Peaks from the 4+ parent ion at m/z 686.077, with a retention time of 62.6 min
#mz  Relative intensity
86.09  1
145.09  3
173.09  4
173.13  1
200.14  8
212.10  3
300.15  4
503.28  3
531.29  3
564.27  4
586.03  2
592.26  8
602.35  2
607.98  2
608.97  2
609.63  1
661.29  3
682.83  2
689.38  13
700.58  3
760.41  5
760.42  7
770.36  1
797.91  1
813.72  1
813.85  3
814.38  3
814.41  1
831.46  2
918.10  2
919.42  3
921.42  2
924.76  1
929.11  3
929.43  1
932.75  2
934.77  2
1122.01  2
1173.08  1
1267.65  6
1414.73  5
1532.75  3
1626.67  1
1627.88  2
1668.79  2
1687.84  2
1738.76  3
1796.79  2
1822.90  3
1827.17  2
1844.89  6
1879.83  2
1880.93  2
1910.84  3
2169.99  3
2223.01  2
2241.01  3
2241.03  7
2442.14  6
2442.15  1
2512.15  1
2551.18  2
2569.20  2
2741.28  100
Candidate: ATGASIASSVDELSPSDLGNAASVEQVK with a potassium ion in place of a proton (+37.956 Da) (unlocalised) (prob. 40%); alternatively anything else (prob. 60%)
Neutral mass: 2740.279 Da
Ions assigned:
503.28  y4+
602.35  y5+
689.38  y6+
760.42  y7+
831.46  y8+
770.36  y15++
2169.99  y21+
2241.03  y22+
2512.15  y25+
2569.20  y26+
173.09  b2+
1626.67  b17+
1796.79  b19+
1910.84  b20+
1879.83  y18-NH3+
2223.01  y22-H2O+
2551.18  y26-H2O+
212.10  b3-H2O+
145.09  a2+
2741.28  precursor+

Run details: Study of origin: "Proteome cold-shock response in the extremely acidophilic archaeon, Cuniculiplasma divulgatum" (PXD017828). Species sampled: Cuniculiplasma divulgatum. Digest: trypsin.